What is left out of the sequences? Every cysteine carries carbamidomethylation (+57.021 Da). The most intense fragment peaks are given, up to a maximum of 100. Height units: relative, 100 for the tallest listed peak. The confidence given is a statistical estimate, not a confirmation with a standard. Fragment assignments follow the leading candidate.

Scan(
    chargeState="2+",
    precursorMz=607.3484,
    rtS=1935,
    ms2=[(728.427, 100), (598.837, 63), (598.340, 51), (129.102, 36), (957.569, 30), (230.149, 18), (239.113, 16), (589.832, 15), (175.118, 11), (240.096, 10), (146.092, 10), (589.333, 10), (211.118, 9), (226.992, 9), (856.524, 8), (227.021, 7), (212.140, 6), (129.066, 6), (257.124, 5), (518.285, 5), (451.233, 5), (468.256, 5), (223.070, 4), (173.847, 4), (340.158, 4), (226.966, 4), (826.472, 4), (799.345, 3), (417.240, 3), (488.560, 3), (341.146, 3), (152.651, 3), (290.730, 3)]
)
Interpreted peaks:
175.12 y1
212.14 internal TK-H2O
230.15 internal TK
239.11 b2-H2O
240.10 b2-NH3
257.12 b2
340.16 b3-H2O
341.15 b3-NH3
417.24 y3
468.26 b4-H2O
518.29 y4
598.34 p-H2O 2+
598.84 p-NH3 2+
728.43 y6
856.52 y7
957.57 y8
Leading candidate: QQTKPLTLER, 99%
Molecular formula: C52H92N16O17
Precursor error: -0.3 ppm
Cleavages seen: 6 of 9
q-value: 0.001
Source protein: Cleavage and polyadenylation specificity factor subunit 5 (NUDT21, O43809)
Taxon: Homo sapiens
Stretches of unproven order: P5-L6, L8-E9

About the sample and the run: The sample analysed here came from Homo sapiens. Recorded for this sample: treatment: bait: KAT6A-TIF2 fusion. The enzyme used for digestion was trypsin. Instrument and fragmentation method: Orbitrap Exploris 480, HCD.